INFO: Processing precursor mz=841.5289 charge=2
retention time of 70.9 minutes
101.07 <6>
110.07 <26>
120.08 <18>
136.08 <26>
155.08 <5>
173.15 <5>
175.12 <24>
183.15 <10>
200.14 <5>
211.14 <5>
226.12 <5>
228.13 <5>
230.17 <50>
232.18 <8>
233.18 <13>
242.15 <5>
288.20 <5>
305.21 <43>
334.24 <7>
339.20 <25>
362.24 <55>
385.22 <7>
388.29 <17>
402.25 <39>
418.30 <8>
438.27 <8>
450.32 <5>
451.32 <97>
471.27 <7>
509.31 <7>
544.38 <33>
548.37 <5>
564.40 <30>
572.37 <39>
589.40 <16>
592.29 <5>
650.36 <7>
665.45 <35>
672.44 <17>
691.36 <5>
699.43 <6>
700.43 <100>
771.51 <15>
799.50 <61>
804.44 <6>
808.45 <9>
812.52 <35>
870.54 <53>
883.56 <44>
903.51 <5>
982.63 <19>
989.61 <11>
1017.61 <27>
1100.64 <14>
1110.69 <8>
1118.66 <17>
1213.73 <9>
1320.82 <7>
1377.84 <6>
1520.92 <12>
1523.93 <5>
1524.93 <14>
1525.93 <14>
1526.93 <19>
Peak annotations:
101.07	imm Q
120.08	imm F
183.15	int. PL-28
200.14	int. QV-28
211.14	int. PL
228.13	int. QV
242.15	int. LQ
305.21	whole tag
334.24	a(1)
339.20	int. PLQ
362.24	b(1)
438.27	int. PLQV
451.32	y(1)
509.31	int. PLQVA
544.38	a(3)
564.40	y(2)
572.37	b(3)
665.45	y(3)
672.44	a(4)
700.43	b(4)
771.51	a(5)
799.50	b(5)
812.52	y(4)
870.54	b(6)
883.56	y(5)
982.63	y(6)
989.61	a(7)
1017.61	b(7)
1100.64	b(8)-18
1110.69	y(7)
1118.66	b(8)
1213.73	b(9)-18
1320.82	y(9)
Sequence: [TMTpro]-GPLQVAFTIK[TMTpro]
Chance of being right: 0.99
Mods: a TMTpro tag on the N-terminus and a TMTpro tag on K10
Monoisotopic mass: 1681.0424 Da
Error: +0.5 ppm
Backbone bonds with an ion: 8 of 9
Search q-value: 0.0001
Protein: NADPH:adrenodoxin oxidoreductase, mitochondrial (Fdxr, Q61578)
Taxon: Mus musculus
Precursor neutral mass: 1681.043 Da

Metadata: The biological material was derived from Mus musculus. The study examines how protein solubility changes in mouse liver with age, profiling soluble and insoluble (insolubilome) protein fractions. Liver tissue fractions from mice of different ages were TMT 18-plex labelled, pooled and fractionated, so each run holds all conditions. The sample: run type: fraction series; material: liver; fraction: 15. The proteins underwent trypsin digestion. Which instrument and fragmentation? Orbitrap Exploris 480 and HCD.